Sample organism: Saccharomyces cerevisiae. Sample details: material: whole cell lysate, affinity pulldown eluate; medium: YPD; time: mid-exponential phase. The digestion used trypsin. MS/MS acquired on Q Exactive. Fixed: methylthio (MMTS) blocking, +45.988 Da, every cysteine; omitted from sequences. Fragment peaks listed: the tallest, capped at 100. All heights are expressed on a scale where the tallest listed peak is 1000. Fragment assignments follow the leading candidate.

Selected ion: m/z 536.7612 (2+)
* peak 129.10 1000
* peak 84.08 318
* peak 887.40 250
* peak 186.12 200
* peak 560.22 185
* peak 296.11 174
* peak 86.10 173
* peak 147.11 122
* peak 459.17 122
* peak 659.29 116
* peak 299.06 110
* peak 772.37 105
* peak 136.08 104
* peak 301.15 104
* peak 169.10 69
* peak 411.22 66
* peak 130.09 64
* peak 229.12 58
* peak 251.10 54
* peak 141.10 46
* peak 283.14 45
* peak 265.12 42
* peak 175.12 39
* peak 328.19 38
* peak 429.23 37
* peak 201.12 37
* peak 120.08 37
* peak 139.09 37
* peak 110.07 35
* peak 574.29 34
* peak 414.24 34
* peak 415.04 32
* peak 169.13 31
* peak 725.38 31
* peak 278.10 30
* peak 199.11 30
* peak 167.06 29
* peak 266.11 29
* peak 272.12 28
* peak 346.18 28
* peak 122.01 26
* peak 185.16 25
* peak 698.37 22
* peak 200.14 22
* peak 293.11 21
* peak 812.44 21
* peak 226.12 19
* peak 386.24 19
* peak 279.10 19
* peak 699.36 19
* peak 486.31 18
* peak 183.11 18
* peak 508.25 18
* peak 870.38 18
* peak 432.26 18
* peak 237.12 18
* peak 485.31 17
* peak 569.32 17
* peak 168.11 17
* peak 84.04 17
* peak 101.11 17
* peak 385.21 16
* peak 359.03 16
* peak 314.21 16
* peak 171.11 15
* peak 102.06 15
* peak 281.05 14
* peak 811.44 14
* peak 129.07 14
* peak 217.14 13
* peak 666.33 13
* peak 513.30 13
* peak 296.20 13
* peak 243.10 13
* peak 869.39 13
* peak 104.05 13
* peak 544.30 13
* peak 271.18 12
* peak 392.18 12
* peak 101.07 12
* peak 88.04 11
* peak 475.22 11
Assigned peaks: {"y1 +K": 147.11, "y2 +C": 296.11, "y3 +Y": 459.17, "y4 +T": 560.22, "y5 +V": 659.29, "y6 +L": 772.37, "y7 +D": 887.40, "y8++ +K": 508.25, "b2 +GK": 186.12, "b3 +D": 301.15, "b4 +L": 414.24, "b5 +V": 513.30, "y1-H2O": 129.10, "y1-NH3": 130.09, "y2-H2O": 278.10, "y7-H2O": 869.39, "y7-NH3": 870.38, "b2-H2O": 168.11, "b2-NH3": 169.10, "b3-H2O": 283.14, "b4-NH3++": 199.11, "a4": 386.24, "a5": 485.31, "internal VT-H2O": 183.11, "internal VT": 201.12, "internal DL": 229.12, "internal TY-CO": 237.12, "internal TY": 265.12, "internal LVT-H2O": 296.20, "internal LVT": 314.21, "internal DLV": 328.19, "internal DLVT": 429.23, "imm. K-NH3": 84.08, "imm. L/I": 86.10, "imm. D": 88.04, "imm. K": 101.11, "imm. Y": 136.08}
Suggested sequence: GKDLVTYCK (99%)
Modified residues: only the fixed ones | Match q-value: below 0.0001 | Protein match: Polyol phosphate phosphatase PYP1 (PYP1, P53981) | Organism: Saccharomyces cerevisiae | Observed mass: 1071.508 Da